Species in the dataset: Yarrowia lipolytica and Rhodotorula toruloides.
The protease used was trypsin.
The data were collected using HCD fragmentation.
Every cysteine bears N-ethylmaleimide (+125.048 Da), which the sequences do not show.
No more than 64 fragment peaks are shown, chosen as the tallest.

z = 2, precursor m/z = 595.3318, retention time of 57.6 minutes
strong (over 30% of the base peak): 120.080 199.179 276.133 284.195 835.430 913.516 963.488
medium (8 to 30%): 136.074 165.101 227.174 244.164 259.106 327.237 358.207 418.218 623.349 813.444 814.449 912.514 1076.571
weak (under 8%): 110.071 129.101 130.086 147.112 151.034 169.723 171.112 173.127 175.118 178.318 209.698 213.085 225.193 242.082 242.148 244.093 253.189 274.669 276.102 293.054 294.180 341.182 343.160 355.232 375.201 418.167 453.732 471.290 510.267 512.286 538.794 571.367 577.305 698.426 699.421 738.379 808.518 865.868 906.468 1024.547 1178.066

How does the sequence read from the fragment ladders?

The precursor is at m/z 595.3318, its charge is 2+, and its neutral mass is 1188.649 Da.

The y ladder begins at 19.018 (water plus a proton) and is read from the C-terminus:
y1 175.118: +156.100 = R
y(n) 510.267: +335.149 = a gap of unknown composition
y(n) 623.349: +113.082 = L/I
y(n) 738.379: +115.030 = D
y(n) 835.430: +97.051 = P
y(n) 906.468: +71.038 = A
y(n) 963.488: +57.020 = G
y(n) 1076.571: +113.083 = L/I
Taking the last y ion from MH+ leaves 113.09 = L/I

b ladder (N-terminus first), start = proton (1.007):
b2 227.174: +226.167 = perhaps L/I + L/I
b3 284.195: +57.021 = G
b4 355.232: +71.037 = A

Putting the steps together: LLGAPDL{335.149}R. This is not a full sequence. L = Leu or Ile.

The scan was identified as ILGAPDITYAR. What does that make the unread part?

Gap 335.149 -> TYA (335.148)
Whole peptide: calculated 1188.650 Da, measured 1188.649.

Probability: 99%
Peak assignments: 136.074 [imm(Y)], 171.112 [internal-LG], 175.118 [y1], 199.179 [a2], 213.085 [internal-PD], 227.174 [b2], 242.148 [internal-LGA], 284.195 [b3], 327.237 [a4], 355.232 [b4], 418.218 [y7^2], 453.732 [y8^2], 510.267 [y4], 538.794 [y10^2], 623.349 [y5], 738.379 [y6], 835.430 [y7], 906.468 [y8], 963.488 [y9], 1076.571 [y10]
Apparently also in the isolation window: FQVDQVLNPK (2+, m/z 594.32): 147.112 [y1], 244.164 [y2], 276.133 [b2], 358.207 [y3], 375.201 [b3], 471.290 [y4], 813.444 [y7], 912.514 [y8]